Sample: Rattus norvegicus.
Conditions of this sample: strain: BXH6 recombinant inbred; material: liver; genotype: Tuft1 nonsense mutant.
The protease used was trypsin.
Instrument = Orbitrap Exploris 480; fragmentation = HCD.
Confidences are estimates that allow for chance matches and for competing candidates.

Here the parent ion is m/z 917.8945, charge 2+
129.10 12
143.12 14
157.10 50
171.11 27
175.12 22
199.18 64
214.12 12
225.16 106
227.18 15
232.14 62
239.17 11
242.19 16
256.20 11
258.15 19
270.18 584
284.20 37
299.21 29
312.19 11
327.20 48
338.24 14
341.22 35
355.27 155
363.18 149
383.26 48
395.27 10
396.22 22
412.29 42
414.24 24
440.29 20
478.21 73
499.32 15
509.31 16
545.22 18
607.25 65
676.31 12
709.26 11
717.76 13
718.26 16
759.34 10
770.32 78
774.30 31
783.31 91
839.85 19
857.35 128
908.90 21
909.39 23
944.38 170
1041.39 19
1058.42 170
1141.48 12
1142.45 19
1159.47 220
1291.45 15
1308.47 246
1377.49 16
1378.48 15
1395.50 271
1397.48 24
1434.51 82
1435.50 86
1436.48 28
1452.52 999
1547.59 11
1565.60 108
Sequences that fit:
1. VGLIGSC[+45.9877]TNSSYEDMGR (prob. 99%)
Mass error: +2.7 ppm | Bond coverage: 15 of 16 | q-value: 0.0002 | From protein: Aconitate hydratase, mitochondrial (Aco2, Q9ER34) | Residues: 379-395 | Neutral mass: 1833.774 Da | Residues the ladder does not order: V1-G2
Explained peaks:
a2 129.10
int GL-CO 143.12
b2 157.10
int GL 171.11
y1 175.12
int LI-CO 199.18
int LI 227.18
y2 232.14
a3 242.19
int IGS 258.15
b3 270.18
int GLI 284.20
int GLIG 341.22
a4 355.27
y3 363.18
b4 383.26
a5 412.29
b5 440.29
y4 478.21
b6-H2O 509.31
y5 607.25
b7 676.31
y13-H2O^2 717.76
y13-NH3^2 718.26
y6 770.32
y14-H2O^2 774.30
y14^2 783.31
y15^2 839.85
y7 857.35
prec-NH3^2 909.39
y8 944.38
y9-NH3 1041.39
y9 1058.42
y10-NH3 1142.45
y10 1159.47
y11 1308.47
y12-H2O 1377.49
y12-NH3 1378.48
y12 1395.50
y13-H2O 1434.51
y13-NH3 1435.50
y13 1452.52
y14-H2O 1547.59
y14 1565.60